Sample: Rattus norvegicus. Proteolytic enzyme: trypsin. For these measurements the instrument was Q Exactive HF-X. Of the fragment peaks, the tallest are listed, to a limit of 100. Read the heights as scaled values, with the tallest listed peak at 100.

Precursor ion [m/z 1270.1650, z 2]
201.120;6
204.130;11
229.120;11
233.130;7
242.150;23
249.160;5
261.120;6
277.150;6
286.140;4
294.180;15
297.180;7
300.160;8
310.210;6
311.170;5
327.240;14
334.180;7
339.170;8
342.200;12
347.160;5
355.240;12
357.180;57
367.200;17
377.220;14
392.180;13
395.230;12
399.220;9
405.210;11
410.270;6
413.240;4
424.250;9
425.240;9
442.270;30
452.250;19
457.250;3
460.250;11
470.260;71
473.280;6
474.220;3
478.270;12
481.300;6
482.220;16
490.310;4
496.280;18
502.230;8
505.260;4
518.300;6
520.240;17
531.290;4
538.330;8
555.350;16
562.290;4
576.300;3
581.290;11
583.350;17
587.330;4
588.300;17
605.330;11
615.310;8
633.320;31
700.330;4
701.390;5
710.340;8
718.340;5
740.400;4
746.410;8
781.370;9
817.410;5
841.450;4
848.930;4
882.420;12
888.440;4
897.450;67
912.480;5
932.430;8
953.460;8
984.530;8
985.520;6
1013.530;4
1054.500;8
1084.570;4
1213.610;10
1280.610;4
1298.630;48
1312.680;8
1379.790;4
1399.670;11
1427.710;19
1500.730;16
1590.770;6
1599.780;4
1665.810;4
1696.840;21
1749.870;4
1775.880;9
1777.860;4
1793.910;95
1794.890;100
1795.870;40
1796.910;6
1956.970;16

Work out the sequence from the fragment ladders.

The 2+ precursor at m/z 1270.1650 corresponds to a neutral mass of 2538.315 Da.

y series, reading in from the C-terminus, initial value water plus a proton (19.018):
y ion 367.200: +348.182 = a stretch that the mass alone does not identify
y ion 482.220: +115.020 = D
y ion 581.290: +99.070 = V
y ion 710.340: +129.050 = E
y ion 781.370: +71.030 = A
y ion 882.420: +101.050 = T
y ion 953.460: +71.040 = A
y ion 1054.500: +101.040 = T
y ion 1298.630: +244.130 = a gap that may be F + P, or L/I + M (this step gives no order)
y ion 1399.670: +101.040 = T
y ion 1500.730: +101.060 = T
y ion 1599.780: +99.050 = V
y ion 1696.840: +97.060 = P
y ion 1793.910: +97.070 = P
y ion 1956.970: +163.060 = Y
Step from the final y ion to the whole peptide (MH+): 582.35 = a stretch that the mass alone does not identify

Start at 1.007 (a proton) and follow the b series from the N-terminus:
b2 229.120: +228.113 = a gap that may be D + L/I, or E + V, or M + P (this step gives no order)
b3 342.200: +113.080 = L/I
b4 413.240: +71.040 = A
b5 470.260: +57.020 = G
b6 583.350: +113.090 = L/I
b7 746.410: +163.060 = Y

From these steps alone: <228.113>LAGLYPPVTT<244.130>TATAEVD<348.182>. Read L as L or I.

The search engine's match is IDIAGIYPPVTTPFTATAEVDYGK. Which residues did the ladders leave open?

228.113: ID, 228.111 by calculation
244.130: PF, 244.121 by calculation
348.182: YGK, 348.180 by calculation
Peptide mass: 2538.289 Da (calculated).

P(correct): 0.90
Fragment matches:
- y17, 1793.910
- b5, 470.260
- y17 2+, 897.450
- DIAG internal, 357.180
- y12, 1298.630
- IAG internal, 242.150
- y16, 1696.840
- b5-H2O, 452.250
- PPVTT internal, 496.280
- y3, 367.200
- b6, 583.350
- a6, 555.350
- y4, 482.220
- y14, 1500.730
- y18, 1956.970
- PPV internal, 294.180
- b4-H2O, 395.230
- y8, 882.420
- b3, 342.200
- y13, 1399.670
- AGIY internal, 405.210
- y5, 581.290
- b2, 229.120
- y23 2+, 1213.610
- y17-H2O, 1775.880
- y7, 781.370
- y9, 953.460
- b7, 746.410
- y10, 1054.500
- y6, 710.340
- a2, 201.120
- b4, 413.240
- y15, 1599.780
- y17-H2O 2+, 888.440
- y12-H2O, 1280.610
- y13 2+, 700.330
- y16 2+, 848.930